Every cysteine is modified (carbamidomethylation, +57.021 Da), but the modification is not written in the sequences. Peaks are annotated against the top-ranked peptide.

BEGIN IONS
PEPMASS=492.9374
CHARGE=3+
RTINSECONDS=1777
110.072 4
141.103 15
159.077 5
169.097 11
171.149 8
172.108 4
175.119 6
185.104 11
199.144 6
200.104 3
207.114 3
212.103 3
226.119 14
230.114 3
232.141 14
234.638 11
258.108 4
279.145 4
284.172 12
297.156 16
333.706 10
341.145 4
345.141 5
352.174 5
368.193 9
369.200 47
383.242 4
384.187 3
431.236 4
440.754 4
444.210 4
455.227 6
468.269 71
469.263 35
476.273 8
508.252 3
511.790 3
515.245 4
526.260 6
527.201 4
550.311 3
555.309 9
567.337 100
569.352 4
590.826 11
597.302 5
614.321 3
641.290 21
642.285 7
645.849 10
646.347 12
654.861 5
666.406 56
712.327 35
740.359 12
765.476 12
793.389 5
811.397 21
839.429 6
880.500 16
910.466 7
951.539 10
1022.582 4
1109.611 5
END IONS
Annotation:
110.072,imm. H
141.103,a2
159.077,internal AS
169.097,b2
171.149,internal VV-CO
172.108,internal QA-CO
175.119,y1
185.104,y3^2
199.144,internal VV
200.104,internal QA
212.103,internal ASA-H2O
226.119,internal PQ
230.114,internal ASA
232.141,y2
234.638,y4^2
258.108,internal AAD
279.145,b3-H2O
284.172,y5^2
297.156,b3
333.706,y6^2
345.141,internal SAAD
352.174,y3-NH3
368.193,b4
369.200,y3
383.242,y7^2
384.187,internal PQAS
440.754,y8^2
455.227,b5
468.269,y4
476.273,y9^2
508.252,b6-H2O
511.790,y10^2
526.260,b6
550.311,y5-NH3
555.309,y11^2
567.337,y5
590.826,y12^2
597.302,b7
645.849,y13-H2O^2
646.347,y13-NH3^2
654.861,y13^2
666.406,y6
712.327,b8
765.476,y7
793.389,b9-H2O
811.397,b9
880.500,y8
910.466,b10
951.539,y9
1022.582,y10
1109.611,y11
Peptide: APQASAADVVVVHGR [98%]
Elemental formula: C63H105N21O20 | Theoretical neutral mass: 1475.7845 Da | Precursor error: +4.0 ppm | Bond coverage: 13 of 14 | Source protein: 3-ketoacyl-CoA thiolase, peroxisomal (ACAA1, P09110) | Residues: 30-44 | Measured neutral mass: 1475.790 Da | Stretches of unproven order: A1-P2

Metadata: In terms of species, the sample is from Homo sapiens. Peptide fragmentation: HCD.